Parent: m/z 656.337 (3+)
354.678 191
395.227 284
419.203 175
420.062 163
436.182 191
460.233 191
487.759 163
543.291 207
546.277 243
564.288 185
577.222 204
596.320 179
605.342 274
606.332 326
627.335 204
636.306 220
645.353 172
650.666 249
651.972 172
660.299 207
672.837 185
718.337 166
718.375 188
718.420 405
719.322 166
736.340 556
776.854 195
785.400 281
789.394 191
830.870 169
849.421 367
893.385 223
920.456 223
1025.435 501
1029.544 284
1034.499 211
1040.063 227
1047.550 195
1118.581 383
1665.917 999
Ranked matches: {"EKEAMFIAGGTNLVDLMK": 0.90}
Mods: none
Formula: C86H143N21O27S2
Explained intensity: 32%
Cleavages seen: 6 of 17
Protein match: Molybdopterin dehydrogenase, FAD-binding (Fjoh_4201, A5FC65)
Location: 22-39
Observed mass: 1965.989 Da
Residues whose order the peaks leave open: E1-F6, T11-N12, V14-K18
Peaks accounted for:
- y5, 605.342
- y6, 718.420
- y10, 1047.550
- y11, 1118.581
- b6, 736.340
- b7, 849.421
- b8, 920.456
- b10, 1034.499
- y10-H2O, 1029.544
- b13-H2O++, 672.837
- p-NH3+++, 650.666

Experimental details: Organism of origin: Flavobacterium johnsoniae. Sample conditions: medium: CYE medium. The enzyme used for digestion was trypsin. These spectra were measured on timsTOF Pro.